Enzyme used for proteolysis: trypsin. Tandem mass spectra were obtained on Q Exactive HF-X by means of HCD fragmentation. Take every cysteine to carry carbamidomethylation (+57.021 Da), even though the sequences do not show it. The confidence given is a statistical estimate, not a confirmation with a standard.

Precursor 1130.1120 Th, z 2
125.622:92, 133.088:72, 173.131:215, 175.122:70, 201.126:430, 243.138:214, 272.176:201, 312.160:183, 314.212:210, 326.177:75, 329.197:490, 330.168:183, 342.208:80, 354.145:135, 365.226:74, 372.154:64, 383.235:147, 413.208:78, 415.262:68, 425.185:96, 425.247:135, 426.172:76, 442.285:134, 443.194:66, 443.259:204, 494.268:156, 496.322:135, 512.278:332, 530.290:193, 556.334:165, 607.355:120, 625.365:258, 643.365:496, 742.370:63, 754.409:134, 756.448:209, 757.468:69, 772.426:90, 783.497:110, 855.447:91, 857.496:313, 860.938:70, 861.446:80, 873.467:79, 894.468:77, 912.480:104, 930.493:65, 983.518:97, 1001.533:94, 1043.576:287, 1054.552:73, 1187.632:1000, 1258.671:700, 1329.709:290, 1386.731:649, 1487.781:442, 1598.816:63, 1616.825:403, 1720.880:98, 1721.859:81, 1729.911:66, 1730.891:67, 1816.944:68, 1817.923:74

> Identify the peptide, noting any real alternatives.
TVLESIETGAAGSWTLSNLGPR
How sure: 90%

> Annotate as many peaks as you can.
y1	175.122
y2	272.176
y3	329.197
y4	442.285
y5	556.334
y7	756.448
y8	857.496
y9	1043.576
y11	1187.632
y12	1258.671
y13	1329.709
y14	1386.731
y15	1487.781
y17	1729.911
y18	1816.944
b2	201.126
b3	314.212
b4	443.259
b5	530.290
b7	772.426
b8	873.467
b9	930.493
b10	1001.533
b16	1616.825
b18	1817.923
b4-H2O	425.247
b5-H2O	512.278
b6-H2O	625.365
b7-H2O	754.409
b9-H2O	912.480
b10-H2O	983.518
b11-H2O	1054.552
b16-H2O	1598.816
a2	173.131
a4	415.262
int LE	243.138
int VLE	342.208
Probable second peptide in the scan: ENQALGQAVENAEVDVPEVMIEQETEM(ox)LKK (3+), giving b3 372.154, b4 443.194, y7 894.468, y14 1720.880